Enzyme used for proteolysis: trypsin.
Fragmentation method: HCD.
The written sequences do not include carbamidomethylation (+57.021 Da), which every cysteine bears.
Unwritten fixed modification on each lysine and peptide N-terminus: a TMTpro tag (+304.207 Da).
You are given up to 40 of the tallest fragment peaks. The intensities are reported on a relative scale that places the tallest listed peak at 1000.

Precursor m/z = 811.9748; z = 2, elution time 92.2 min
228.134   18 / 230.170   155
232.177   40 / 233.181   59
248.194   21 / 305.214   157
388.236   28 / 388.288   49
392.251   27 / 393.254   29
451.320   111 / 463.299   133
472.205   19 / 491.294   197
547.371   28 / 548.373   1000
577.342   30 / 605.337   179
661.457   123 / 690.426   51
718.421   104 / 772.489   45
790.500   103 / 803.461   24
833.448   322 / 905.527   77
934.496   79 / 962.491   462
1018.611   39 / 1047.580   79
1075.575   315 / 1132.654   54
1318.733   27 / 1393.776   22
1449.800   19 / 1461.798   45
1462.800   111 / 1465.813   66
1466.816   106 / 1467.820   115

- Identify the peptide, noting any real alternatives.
  #1 WNLDELPK | 99%

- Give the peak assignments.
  [(228.134, "NL internal"), (305.214, "intact tag"), (451.320, "y1"), (463.299, "a1"), (472.205, "NLDE internal"), (491.294, "b1"), (548.373, "y2"), (577.342, "a2"), (605.337, "b2"), (661.457, "y3"), (690.426, "a3"), (718.421, "b3"), (772.489, "y4-H2O"), (790.500, "y4"), (803.461, "p-NH3 2+"), (833.448, "b4"), (905.527, "y5"), (934.496, "a5"), (962.491, "b5"), (1018.611, "y6"), (1047.580, "a6"), (1075.575, "b6"), (1132.654, "y7")]